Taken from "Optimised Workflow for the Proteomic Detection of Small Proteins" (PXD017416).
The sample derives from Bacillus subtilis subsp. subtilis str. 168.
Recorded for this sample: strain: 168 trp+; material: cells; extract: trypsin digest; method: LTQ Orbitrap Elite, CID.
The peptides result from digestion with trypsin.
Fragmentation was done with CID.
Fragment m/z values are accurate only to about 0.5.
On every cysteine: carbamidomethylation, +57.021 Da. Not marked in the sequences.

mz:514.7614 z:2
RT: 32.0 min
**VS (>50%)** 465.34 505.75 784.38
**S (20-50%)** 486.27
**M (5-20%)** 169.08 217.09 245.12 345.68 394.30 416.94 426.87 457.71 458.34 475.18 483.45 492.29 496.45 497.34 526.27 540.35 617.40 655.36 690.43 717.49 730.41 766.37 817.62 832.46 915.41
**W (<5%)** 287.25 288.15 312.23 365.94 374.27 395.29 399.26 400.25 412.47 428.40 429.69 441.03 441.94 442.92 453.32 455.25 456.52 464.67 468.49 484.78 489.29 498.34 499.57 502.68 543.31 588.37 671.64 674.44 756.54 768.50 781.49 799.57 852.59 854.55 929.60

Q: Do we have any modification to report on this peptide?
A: None to report.

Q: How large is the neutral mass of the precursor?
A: 1027.508 Da; that is (m/z − 1.00728) times 2.

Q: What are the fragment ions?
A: y3 +YHR 475.18 | y4 +L 588.37 | y6 +DE 832.46 | y6(2+) 416.94 | y7 +P 929.60 | y7(2+) 465.34 | b7 854.55 | y3-NH3 458.34 | a2 169.08 | p-H2O(2+) 505.75

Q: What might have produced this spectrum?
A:
1. VPDELYHR	0.99

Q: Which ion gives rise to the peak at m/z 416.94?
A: That peak, m/z 416.94, is y6(2+): the last 6 residues (DELYHR), charge 2+.

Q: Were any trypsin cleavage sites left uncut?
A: None.

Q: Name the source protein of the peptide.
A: Uncharacterized protein YdfG (ydfG, P96684), residues 103 to 110.

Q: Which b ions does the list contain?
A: b7.